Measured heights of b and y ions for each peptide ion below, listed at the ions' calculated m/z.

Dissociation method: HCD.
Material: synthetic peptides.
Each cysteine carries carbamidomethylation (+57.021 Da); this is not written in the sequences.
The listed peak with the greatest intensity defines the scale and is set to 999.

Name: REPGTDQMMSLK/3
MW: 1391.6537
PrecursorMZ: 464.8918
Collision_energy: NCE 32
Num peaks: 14
147.11 999 y1
260.20 361 y2
271.14 158 b5++
286.15 716 b2
305.16 104 y5++
347.23 488 y3
440.23 645 b4
478.27 788 y4
541.27 329 b5
609.31 624 y5
656.30 491 b6
737.37 134 y6
784.36 267 b7
852.40 114 y7

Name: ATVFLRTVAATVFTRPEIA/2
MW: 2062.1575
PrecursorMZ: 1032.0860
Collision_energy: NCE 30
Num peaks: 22
272.16 70 b3
419.23 125 b4
429.23 262 y4
585.34 57 y5
686.38 76 y6
688.41 156 b6
817.97 999 b15++
822.98 106 y15++
833.45 118 y7
931.02 868 b17++
932.52 44 y8
959.57 89 b9
987.56 458 b18++
996.57 596 y18++
1104.60 155 y10
1131.65 80 b11
1175.64 258 y11
1230.72 164 b12
1274.71 119 y12
1375.76 209 y13
1377.79 82 b13
1478.84 75 b14

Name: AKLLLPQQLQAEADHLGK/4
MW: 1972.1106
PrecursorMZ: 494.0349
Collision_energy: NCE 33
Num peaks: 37
147.11 122 y1
200.14 263 b2
204.13 383 y2
227.64 54 y4++
285.16 25 y5++
313.22 212 b3
317.22 262 y3
318.73 78 b6++
320.67 136 y6++
361.19 27 y10+++
382.76 67 b7++
385.20 70 y7++
420.71 260 y8++
426.31 645 b4
446.78 49 b8++
454.28 344 y4
478.92 311 y13+++
484.74 100 y9++
503.33 12 b9++
516.61 27 y14+++
539.39 999 b5
541.29 170 y10++
569.30 231 y5
605.31 45 y11++
636.44 124 b6
640.34 504 y6
669.34 24 y12++
717.87 130 y13++
764.50 119 b7
769.38 352 y7
774.41 18 y14++
840.42 599 y8
892.56 102 b8
968.48 112 y9
1005.65 11 b9
1081.56 48 y10
1209.62 17 y11

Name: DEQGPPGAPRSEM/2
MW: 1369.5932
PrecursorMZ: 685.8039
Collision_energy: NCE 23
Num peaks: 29
150.06 30 y1
245.08 160 b2
279.10 13 y2
366.13 16 y3
373.14 236 b3
422.70 19 y8++
430.16 288 b4
471.23 999 y9++
499.74 110 y10++
503.24 3 b10++
522.23 18 y4
527.21 56 b5
546.76 10 b11++
563.77 405 y11++
611.28 134 b12++
619.29 535 y5
624.26 28 b6
628.29 18 y12++
681.28 25 b7
690.32 72 y6
747.35 83 y7
752.32 199 b8
844.40 196 y8
941.45 322 y9
998.47 399 y10
1005.47 19 b10
1092.51 11 b11
1126.53 20 y11
1221.55 8 b12

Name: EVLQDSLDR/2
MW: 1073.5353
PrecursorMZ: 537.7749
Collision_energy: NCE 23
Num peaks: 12
175.12 157 y1
229.12 624 b2
290.15 158 y2
342.20 166 b3
367.18 278 y6++
403.23 86 y3
423.72 839 y7++
490.26 350 y4
585.29 183 b5
605.29 999 y5
733.35 594 y6
846.43 617 y7

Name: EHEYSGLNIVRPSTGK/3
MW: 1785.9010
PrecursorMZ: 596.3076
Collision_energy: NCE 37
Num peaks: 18
147.11 570 y1
204.13 303 y2
267.11 999 b2
305.18 126 y3
396.15 466 b3
486.29 146 y9++
489.27 309 y5
571.34 115 y11++
614.85 142 y12++
645.37 313 y6
696.39 148 y13++
703.27 133 b6
744.44 629 y7
857.52 417 y8
930.40 83 b8
971.56 493 y9
1141.67 115 y11
1228.70 145 y12